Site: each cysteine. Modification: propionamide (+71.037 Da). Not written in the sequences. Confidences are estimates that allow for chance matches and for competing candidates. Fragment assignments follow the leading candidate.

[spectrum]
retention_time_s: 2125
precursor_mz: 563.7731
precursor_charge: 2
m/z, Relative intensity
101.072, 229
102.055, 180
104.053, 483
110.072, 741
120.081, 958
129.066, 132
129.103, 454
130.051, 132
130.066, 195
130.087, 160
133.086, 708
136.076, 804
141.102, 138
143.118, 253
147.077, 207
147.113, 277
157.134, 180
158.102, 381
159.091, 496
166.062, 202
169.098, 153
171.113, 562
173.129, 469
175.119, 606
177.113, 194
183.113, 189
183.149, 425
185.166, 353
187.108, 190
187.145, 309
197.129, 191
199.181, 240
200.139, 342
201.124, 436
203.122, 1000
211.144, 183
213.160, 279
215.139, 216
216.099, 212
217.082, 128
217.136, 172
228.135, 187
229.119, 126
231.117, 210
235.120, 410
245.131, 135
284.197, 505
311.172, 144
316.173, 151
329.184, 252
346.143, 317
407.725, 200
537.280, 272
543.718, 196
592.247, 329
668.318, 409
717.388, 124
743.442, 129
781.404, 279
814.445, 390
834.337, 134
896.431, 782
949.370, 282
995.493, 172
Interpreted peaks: imm(Q) 101.072; imm(M) 104.053; imm(Y) 136.076; y1 175.119; a2 203.122; b2 231.117; b3 346.143; y4 537.280; y5 668.318; y6 781.404; y7 896.431; y8 995.493
Shortlist:
#1 MVDLMAQYR (confidence 99%)
Mass error: +0.5 ppm
Intensity explained: 27%
Bonds covered: 6 of 8
Observed mass: 1125.532 Da

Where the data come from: The proteins had been digested by trypsin. The peptides were measured on Q Exactive.